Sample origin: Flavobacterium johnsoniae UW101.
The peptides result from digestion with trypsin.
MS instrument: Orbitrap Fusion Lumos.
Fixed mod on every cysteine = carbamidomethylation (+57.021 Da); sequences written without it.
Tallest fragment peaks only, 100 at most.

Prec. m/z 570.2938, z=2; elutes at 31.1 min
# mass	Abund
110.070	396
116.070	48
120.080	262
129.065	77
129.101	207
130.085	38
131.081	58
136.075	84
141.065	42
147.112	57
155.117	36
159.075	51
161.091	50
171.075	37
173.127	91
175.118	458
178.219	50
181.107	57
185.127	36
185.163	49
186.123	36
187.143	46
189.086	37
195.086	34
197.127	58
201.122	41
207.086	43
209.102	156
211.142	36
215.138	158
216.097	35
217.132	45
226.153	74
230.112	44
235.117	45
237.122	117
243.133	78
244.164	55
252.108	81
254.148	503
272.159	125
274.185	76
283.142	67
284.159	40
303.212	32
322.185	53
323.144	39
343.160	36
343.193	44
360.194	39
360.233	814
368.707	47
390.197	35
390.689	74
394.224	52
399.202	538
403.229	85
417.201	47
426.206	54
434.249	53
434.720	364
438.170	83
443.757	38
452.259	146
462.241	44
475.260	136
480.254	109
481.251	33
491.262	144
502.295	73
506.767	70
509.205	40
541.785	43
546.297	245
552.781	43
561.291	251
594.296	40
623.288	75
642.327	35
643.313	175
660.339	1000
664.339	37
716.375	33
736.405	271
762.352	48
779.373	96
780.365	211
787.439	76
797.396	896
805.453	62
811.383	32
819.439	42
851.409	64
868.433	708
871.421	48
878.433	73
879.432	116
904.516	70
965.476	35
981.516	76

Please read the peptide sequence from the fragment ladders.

The neutral mass of the precursor (m/z 570.2938, 2+) is 1138.573 Da.

y series, read from the C-terminus, starting from water plus a proton (19.018):
y1 175.118: +156.100 = R
y2 303.212: +128.094 = K
y3 360.233: +57.021 = G
y4 475.260: +115.027 = D
y5 546.297: +71.037 = A
y6 660.339: +114.042 = N
y7 797.396: +137.057 = H
y8 868.433: +71.037 = A
y9 981.516: +113.083 = L/I
From the last y ion up to MH+: 158.06 = a gap that may be A + S, or G + T (this step gives no order)

b ions, from the N-terminus, starting at a proton (1.007):
b2 159.075: +158.068 = a gap that may be A + S, or G + T (this step gives no order)
b3 272.159: +113.084 = L/I
b4 343.193: +71.034 = A
b5 480.254: +137.061 = H
b6 594.296: +114.042 = N
b 780.365: +186.069 = a gap that may be W, or A + D, or E + G (this step gives no order)
b 965.476: +185.111 = a gap that may be G + K (this step gives no order)
Last b ion to whole peptide (MH+, less water): 156.09 = R

That gives (158.068 Da)LAHNADGKR; these steps do not settle the rest. L is written for L/I.

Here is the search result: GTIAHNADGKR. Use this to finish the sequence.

GT weighs 158.069, for the gap of 158.068.
The whole peptide comes to 1138.584 Da, against 1138.573 measured.

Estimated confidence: confident
Peak labels: 110.070 [immonium H], 131.081 [a2], 141.065 [b2-H2O], 159.075 [b2], 175.118 [y1], 181.107 [int. AH-CO], 185.127 [int. IA], 186.123 [int. GK], 187.143 [int. TI-CO], 197.127 [int. TI-H2O], 209.102 [int. AH], 215.138 [int. TI], 244.164 [a3], 252.108 [int. HN], 254.148 [b3-H2O], 272.159 [b3], 303.212 [y2], 322.185 [int. IAH], 323.144 [int. AHN], 343.193 [b4], 360.233 [y3], 390.197 [y7-H2O^2], 399.202 [y7^2], 426.206 [y8-NH3^2], 434.720 [y8^2], 438.170 [int. HNAD], 452.259 [a5], 462.241 [b5-H2O], 475.260 [y4], 480.254 [b5], 491.262 [y9^2], 541.785 [y10^2], 546.297 [y5], 561.291 [precursor-H2O^2], 594.296 [b6], 642.327 [y6-H2O], 643.313 [y6-NH3], 660.339 [y6], 762.352 [b8-H2O], 780.365 [b8], 797.396 [y7], 851.409 [y8-NH3], 868.433 [y8], 965.476 [b10], 981.516 [y9]